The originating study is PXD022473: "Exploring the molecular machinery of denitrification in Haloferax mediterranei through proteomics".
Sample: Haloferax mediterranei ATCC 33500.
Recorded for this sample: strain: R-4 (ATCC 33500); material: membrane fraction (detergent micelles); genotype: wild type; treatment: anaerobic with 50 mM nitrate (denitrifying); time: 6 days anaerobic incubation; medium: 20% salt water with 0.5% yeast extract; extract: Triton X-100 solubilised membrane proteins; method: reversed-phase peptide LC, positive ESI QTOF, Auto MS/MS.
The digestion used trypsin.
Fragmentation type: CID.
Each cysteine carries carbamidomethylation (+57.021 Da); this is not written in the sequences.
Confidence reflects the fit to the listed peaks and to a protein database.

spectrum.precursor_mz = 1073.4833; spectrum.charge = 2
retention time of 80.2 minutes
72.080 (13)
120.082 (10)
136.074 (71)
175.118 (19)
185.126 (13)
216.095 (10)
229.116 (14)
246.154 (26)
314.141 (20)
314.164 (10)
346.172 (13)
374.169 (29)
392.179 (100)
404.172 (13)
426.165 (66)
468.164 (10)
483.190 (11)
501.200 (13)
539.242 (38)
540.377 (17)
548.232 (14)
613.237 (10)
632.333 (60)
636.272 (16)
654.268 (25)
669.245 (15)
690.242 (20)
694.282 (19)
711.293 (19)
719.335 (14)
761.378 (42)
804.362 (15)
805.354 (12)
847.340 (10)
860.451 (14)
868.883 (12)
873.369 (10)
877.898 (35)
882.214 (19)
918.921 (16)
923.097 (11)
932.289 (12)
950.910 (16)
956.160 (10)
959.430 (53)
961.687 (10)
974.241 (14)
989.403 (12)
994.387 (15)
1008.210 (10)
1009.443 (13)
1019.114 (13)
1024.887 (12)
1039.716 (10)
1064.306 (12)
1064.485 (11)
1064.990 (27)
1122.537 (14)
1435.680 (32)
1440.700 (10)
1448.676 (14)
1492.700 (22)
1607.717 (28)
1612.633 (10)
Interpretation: EVYFDGPTDDFVESDALAR [99%]
Chemical formula: C95H136N22O35 | Theoretical neutral mass: 2144.9538 Da | Precursor mass error: -0.8 ppm | Backbone bonds with an ion: 11 of 18 | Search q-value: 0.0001 | Protein: Cobalamin import ATP-binding protein BtuD (znuC, I3R776) | Species: Haloferax mediterranei | Precursor neutral mass: 2144.952 Da | Residues the ladder does not order: E1-V2, P7-D9, D10-F11, S14-L17
What each peak is:
72.080 (13) "Imm-V"
120.082 (10) "Imm-F"
136.074 (71) "Imm-Y"
175.118 (19) "y1+"
185.126 (13) "internal AL"
216.095 (10) "?"
229.116 (14) "b2+"
246.154 (26) "y2+"
314.141 (20) "?"
314.164 (10) "?"
346.172 (13) "?"
374.169 (29) "b3-H2O+"
392.179 (100) "b3+"
404.172 (13) "?"
426.165 (66) "internal YFD"
468.164 (10) "?"
483.190 (11) "?"
501.200 (13) "?"
539.242 (38) "b4+"
540.377 (17) "?"
548.232 (14) "?"
613.237 (10) "?"
632.333 (60) "y6+"
636.272 (16) "b5-H2O+"
654.268 (25) "b5+"
669.245 (15) "?"
690.242 (20) "?"
694.282 (19) "?"
711.293 (19) "b6+"
719.335 (14) "?"
761.378 (42) "y7+"
804.362 (15) "y15++"
805.354 (12) "?"
847.340 (10) "?"
860.451 (14) "y8+"
868.883 (12) "y16-H2O++"
873.369 (10) "?"
877.898 (35) "y16++"
882.214 (19) "?"
918.921 (16) "?"
923.097 (11) "?"
932.289 (12) "?"
950.910 (16) "y17-NH3++"
956.160 (10) "?"
959.430 (53) "y17++"
961.687 (10) "?"
974.241 (14) "?"
989.403 (12) "?"
994.387 (15) "?"
1008.210 (10) "?"
1009.443 (13) "?"
1019.114 (13) "?"
1024.887 (12) "?"
1039.716 (10) "?"
1064.306 (12) "?"
1064.485 (11) "precursor-H2O++"
1064.990 (27) "precursor-NH3++"
1122.537 (14) "y10+"
1435.680 (32) "y13+"
1440.700 (10) "?"
1448.676 (14) "?"
1492.700 (22) "y14+"
1607.717 (28) "y15+"
1612.633 (10) "?"